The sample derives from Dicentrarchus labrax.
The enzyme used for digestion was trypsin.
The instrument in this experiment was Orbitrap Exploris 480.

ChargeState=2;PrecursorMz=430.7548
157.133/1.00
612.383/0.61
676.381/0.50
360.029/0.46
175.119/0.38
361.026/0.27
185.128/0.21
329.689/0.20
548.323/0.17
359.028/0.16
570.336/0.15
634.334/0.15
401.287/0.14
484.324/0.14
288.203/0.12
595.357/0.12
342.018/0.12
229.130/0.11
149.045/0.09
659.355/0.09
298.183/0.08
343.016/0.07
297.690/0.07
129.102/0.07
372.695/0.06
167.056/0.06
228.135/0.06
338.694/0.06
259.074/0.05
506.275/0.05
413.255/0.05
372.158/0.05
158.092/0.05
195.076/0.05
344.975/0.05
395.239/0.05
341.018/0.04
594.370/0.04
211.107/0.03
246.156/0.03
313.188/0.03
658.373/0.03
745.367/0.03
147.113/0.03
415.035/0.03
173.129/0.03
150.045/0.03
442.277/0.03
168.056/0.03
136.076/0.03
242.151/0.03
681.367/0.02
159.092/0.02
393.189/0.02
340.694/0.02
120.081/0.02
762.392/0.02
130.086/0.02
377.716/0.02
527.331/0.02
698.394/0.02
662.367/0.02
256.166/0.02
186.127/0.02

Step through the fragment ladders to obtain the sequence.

From precursor m/z 430.7548 and charge 2+, the neutral mass comes to 859.495 Da.

y ladder, read from the C-terminal end, beginning with water plus a proton (19.018):
y1 175.119: +156.101 = R
y2 288.203: +113.084 = L/I
y3 401.287: +113.084 = L/I
y4 548.323: +147.036 = M(+15.99)
y5 676.381: +128.058 = Q
The whole peptide (MH+) lies 184.12 above the last y ion, matching tentatively A + L/I, order unknown

In the b series, reading runs from the N-terminus and begins at a proton (1.007):
b2 185.128: +184.121 = tentatively A + L/I, order unknown
b3 313.188: +128.060 = Q

That gives <gap 184.121>QM[+15.9949]LLR; these steps do not settle the rest. I and L are not distinguished.

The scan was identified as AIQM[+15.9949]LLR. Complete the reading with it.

The gap of 184.121 is AI, calculated 184.121.
The peptide's calculated mass is 859.495 Da.

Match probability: 0.99
Peak assignments:
a2: 157.133
y5-CH4SO: 612.383
y5: 676.381
y1: 175.119
b2: 185.128
y4: 548.323
y3: 401.287
y4-CH4SO: 484.324
y2: 288.203
y5-NH3: 659.355
y5 2+: 338.694
y1-NH3: 158.092
y6 2+: 395.239
b3: 313.188
IQ internal: 242.151